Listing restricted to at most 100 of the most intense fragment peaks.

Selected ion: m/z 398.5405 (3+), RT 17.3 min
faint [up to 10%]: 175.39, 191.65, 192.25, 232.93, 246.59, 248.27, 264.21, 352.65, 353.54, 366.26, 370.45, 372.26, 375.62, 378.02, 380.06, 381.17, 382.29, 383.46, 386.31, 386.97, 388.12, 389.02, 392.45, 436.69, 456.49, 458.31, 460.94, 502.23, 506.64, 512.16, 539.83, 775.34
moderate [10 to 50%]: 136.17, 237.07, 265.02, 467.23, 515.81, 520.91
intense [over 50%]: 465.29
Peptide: YTGPSWKQAR [high]
Modified residues: none | Theoretical neutral mass: 1192.5989 Da | Precursor mass error: +0.6 ppm | Protein: Small ribosomal subunit protein uS4 (rpsD, A0A2T5IR70) | Position in protein: 4-13 | Protein's organism: Trichococcus patagoniensis | Stretches of unproven order: P4-R10
Annotation: immonium Y = 136.17, a2 = 237.07, b2 = 265.02, y7^2+ = 436.69, y8^2+ = 465.29, y9^2+ = 515.81

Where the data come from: Derived from Trichococcus patagoniensis. The sample: strain: DSM 18806T; material: cells; treatment: growth at 30 °C; extract: French press lysate, in-gel tryptic digest; fraction: gel slice d. Digestion protease: trypsin. Mass spectrometer LTQ Orbitrap, fragmentation CID. Fragment m/z values are accurate only to about 0.5.